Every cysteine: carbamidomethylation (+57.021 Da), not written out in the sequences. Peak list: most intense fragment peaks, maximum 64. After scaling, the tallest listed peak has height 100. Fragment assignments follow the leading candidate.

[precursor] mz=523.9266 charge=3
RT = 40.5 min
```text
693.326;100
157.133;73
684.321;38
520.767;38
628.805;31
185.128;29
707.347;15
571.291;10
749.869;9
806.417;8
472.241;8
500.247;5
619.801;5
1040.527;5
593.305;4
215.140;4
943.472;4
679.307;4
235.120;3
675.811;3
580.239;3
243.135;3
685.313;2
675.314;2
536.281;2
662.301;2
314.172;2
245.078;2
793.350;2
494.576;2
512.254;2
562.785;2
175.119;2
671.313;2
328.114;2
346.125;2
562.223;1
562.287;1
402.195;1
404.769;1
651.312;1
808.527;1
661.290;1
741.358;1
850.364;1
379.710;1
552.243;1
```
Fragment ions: y12²⁺ = 693.326; a2 = 157.133; y12-H2O²⁺ = 684.321; y9²⁺ = 520.767; y11²⁺ = 628.805; b2 = 185.128; y6 = 707.347; y10²⁺ = 571.291; y13²⁺ = 749.869; y7 = 806.417; y8²⁺ = 472.241; y13³⁺ = 500.247; y11-H2O²⁺ = 619.801; y9 = 1040.527; y5 = 593.305; internal-LE-CO = 215.140; y8 = 943.472; internal-PH = 235.120; internal-LE = 243.135; y4 = 536.281; b3 = 314.172; internal-ED = 245.078; y9-NH3²⁺ = 512.254; y10-H2O²⁺ 13C = 562.785; y1 = 175.119; internal-EDT-H2O = 328.114; internal-EDT = 346.125; y10-H2O²⁺ = 562.287; y13-NH3²⁺ = 741.358
Best match: ALEDTPHVNGPTYR
Confidence: 99%
Next best: none in contention
Molecular formula: C68H104N20O23; Monoisotopic mass: 1568.7583 Da; Bond coverage: 11 of 13; Source protein: Pre-mRNA-splicing factor spp42 (spp42, O14187); Location: 232-245; Protein's organism: Schizosaccharomyces pombe; Observed mass: 1568.758 Da

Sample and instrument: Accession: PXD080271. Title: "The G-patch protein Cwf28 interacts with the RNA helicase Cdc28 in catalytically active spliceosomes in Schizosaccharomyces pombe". Source organism: Schizosaccharomyces pombe. The study asks which proteins associate with the essential fission yeast G-patch protein Cwf28, to place it within the spliceosome. Native Cwf28-containing complexes were isolated by tandem affinity purification from a TAP-tagged strain and identified by LC-MS/MS. Two biological replicates were each measured in technical duplicate, with no control pulldown. Experimental condition: strain: h- cwf28-TAP::KanMX4; genotype: Cwf28 C-terminally TAP-tagged; material: tandem affinity purification eluate from cells; treatment: bait: Cwf28-TAP; medium: YE + 5S, 32 °C; extract: tandem affinity purification, tryptic digest. Protein cleavage by trypsin. Acquisition details: instrument LTQ Orbitrap Elite, fragmentation HCD.